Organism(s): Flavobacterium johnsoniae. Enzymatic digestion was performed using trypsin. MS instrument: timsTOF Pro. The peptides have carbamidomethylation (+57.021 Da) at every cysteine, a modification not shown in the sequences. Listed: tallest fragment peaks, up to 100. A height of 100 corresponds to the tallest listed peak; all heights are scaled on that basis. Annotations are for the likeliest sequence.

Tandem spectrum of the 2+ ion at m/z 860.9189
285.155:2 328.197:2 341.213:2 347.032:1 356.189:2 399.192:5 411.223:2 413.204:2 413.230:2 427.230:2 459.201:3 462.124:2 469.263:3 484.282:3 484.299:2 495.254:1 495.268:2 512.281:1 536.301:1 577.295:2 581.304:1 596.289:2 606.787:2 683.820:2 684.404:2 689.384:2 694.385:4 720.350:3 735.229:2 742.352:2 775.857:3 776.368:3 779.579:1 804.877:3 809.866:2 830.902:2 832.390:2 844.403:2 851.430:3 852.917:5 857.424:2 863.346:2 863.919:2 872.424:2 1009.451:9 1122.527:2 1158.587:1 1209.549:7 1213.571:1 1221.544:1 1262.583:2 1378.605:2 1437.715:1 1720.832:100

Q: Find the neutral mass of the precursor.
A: Neutral mass: 1719.823 Da; formula: (m/z − 1.00728) × 2.

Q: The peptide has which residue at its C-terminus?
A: Residue: lysine (K).

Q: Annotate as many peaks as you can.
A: b3 = 285.155 | a4 = 328.197 | b4 = 356.189 | b6-NH3 = 495.254 | b6 = 512.281 | b7-H2O = 581.304 | y10-H2O++ = 596.289 | y6 = 689.384 | b8-H2O = 694.385 | y14++ = 775.857 | y7-NH3 = 832.390 | b9 = 872.424 | y8 = 1009.451 | y9 = 1122.527 | y10 = 1209.549 | prec = 1720.832

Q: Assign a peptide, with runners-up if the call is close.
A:
1. IGNAGVSICCLDDAKK (near certain)

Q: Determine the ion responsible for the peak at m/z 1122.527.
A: The annotation at m/z 1122.527 is y9, which stands for the last 9 residues (ICCLDDAKK), charge 1+.

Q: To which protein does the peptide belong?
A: Fused isobutyryl-CoA mutase (icmF, A0A1J7CIH4), residues 656 to 671.

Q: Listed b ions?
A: b3, b4, b6 and b9.